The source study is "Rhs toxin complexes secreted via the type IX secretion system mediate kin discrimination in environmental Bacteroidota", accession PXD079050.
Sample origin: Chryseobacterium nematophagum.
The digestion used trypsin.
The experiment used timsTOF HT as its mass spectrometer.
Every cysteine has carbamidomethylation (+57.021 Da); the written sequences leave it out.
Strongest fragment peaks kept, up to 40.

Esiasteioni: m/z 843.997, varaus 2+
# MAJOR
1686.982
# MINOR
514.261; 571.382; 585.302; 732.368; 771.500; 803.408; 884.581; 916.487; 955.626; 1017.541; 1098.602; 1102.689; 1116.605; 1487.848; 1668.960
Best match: KAQGEAFALTVPLITK
Posterior probability: 0.99
Formula: C78H131N19O22; Share of listed intensity explained: 97%; Backbone bonds with an ion: 8 of 15; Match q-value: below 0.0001; Protein match: Tyrosine--tRNA ligase (tyrS, A0A3M7L9R5); Organism: Chryseobacterium nematophagum
What each peak is: 1686.982 prec, 571.382 y5, 1116.605 b11, 1098.602 b11-H2O, 916.487 b9, 732.368 b7, 771.500 y7, 955.626 y9, 1017.541 b10, 884.581 y8, 514.261 b5, 1102.689 y10, 803.408 b8, 585.302 b6, 1487.848 y14